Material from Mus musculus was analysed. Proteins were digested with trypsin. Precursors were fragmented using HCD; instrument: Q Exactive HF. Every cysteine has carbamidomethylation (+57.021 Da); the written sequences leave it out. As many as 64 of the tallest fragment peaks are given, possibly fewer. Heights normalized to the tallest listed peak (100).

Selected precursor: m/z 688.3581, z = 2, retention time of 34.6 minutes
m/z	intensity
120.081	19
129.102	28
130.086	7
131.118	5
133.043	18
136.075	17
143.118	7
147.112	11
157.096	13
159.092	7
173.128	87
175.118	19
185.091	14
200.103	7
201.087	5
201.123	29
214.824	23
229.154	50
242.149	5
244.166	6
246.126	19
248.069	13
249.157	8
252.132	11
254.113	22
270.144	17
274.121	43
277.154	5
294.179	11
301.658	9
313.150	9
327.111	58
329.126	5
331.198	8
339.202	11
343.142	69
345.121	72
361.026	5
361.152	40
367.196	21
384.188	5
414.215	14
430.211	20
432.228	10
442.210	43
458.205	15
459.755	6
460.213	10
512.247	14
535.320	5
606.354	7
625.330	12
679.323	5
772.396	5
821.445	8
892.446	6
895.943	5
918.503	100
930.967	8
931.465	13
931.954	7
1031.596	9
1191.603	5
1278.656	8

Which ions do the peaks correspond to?
147.112 is y1 +K; 294.179 is y2 +F; 535.320 is y4 +QL; 606.354 is y5 +A; 821.445 is y7 +SQ; 918.503 is y8 +P; 459.755 is y8++; 1031.596 is y9 +I; 1191.603 is y10 +C; 1278.656 is y11 +S; 185.091 is b2 +PS; 345.121 is b3 +C; 458.205 is b4 +I; 129.102 is y1-H2O; 130.086 is y1-NH3; 277.154 is y2-NH3; 327.111 is b3-H2O; 157.096 is a2; 430.211 is a4; 313.150 is int(PSQ); 343.142 is int(SCI-H2O); 361.152 is int(SCI); 384.188 is int(PSQA); 512.247 is int(PSQAQ); 625.330 is int(PSQAQL); 120.081 is immonium F; 133.043 is immonium C(cam)

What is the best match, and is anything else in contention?
#1 PSCIPSQAQLFK (confidence 0.99)

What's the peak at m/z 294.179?
Assignment for m/z 294.179: y2, i.e. the last 2 residues (FK), charge 1+.

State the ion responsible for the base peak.
The peak at m/z 918.503 is y8: the last 8 residues (PSQAQLFK), charge 1+.

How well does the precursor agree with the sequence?
Calculated m/z 688.3556 implies an error of +3.7 ppm.